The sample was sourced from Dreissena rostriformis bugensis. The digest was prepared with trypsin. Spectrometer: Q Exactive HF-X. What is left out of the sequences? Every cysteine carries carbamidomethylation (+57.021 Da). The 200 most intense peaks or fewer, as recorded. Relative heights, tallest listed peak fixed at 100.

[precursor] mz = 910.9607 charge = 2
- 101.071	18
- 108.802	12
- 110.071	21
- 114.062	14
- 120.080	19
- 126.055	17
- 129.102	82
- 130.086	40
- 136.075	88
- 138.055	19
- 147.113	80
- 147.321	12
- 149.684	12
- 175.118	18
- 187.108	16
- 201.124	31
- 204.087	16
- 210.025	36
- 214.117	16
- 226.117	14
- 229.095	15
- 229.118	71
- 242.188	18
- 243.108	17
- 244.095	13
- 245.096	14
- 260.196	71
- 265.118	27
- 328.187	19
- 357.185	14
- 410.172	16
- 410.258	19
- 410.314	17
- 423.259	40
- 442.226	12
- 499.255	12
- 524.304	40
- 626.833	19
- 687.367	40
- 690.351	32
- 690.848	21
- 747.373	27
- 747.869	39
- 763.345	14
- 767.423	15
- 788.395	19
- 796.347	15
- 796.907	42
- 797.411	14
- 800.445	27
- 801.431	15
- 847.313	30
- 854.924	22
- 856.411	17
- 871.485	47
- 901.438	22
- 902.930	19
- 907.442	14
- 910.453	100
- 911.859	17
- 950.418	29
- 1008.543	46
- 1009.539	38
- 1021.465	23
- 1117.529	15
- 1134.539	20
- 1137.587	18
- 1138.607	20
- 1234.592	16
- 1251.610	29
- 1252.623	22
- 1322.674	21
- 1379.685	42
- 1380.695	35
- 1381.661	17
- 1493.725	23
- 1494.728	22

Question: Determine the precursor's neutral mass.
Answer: A neutral mass of 1819.907 Da follows from (m/z − 1.00728) × 2.

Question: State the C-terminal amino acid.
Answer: K, that is, lysine.

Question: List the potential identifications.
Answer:
  IDVNGANEHALYTYLK	0.99

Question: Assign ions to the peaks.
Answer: 136.075 is imm(Y), 129.102 is y(1)-H2O, 147.113 is y(1), 229.118 is b(2), 260.196 is y(2), 871.485 is y(7), 1008.543 is y(8), 1379.685 is y(12), 796.907 is y(14)^2, 423.259 is y(3), 687.367 is y(5), 130.086 is y(1)-NH3, 524.304 is y(4), 747.869 is y(13)^2+i, 1009.539 is y(8)+i, 1380.695 is y(12)+i, 690.351 is y(12)^2, 201.124 is a(2), 1251.610 is y(10), 950.418 is b(9), 800.445 is y(6), 265.118 is int YT, 747.373 is y(13)^2, 1021.465 is b(10), 1493.725 is y(13), 1252.623 is y(10)+i, 1494.728 is y(13)+i, 110.071 is imm(H), 1322.674 is y(11), 690.848 is y(12)^2+i, 1134.539 is b(11), 328.187 is b(3), 788.395 is y(14)-NH3^2, 1137.587 is y(9), 1381.661 is b(13)-NH3, 243.108 is int NGA, 1234.592 is y(10)-NH3, 214.117 is int VN, 796.347 is b(8)-NH3, 1117.529 is b(11)-NH3, 797.411 is y(14)^2+i, 442.226 is b(4), 499.255 is b(5)

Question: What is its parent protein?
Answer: Glutathione peroxidase (DPMN_032322, A0A9D4RHV2, Dreissena polymorpha), residues 60 to 75.

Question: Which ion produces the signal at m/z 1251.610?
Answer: The m/z 1251.610 peak is y(10), meaning the last 10 residues (NEHALYTYLK), charge 1+.

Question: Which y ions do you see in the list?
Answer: y1, y2, y3, y4, y5, y6, y7, y8, y9, y10, y11, y12, y13 and y14.

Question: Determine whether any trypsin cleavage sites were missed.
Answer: Missed sites: 0.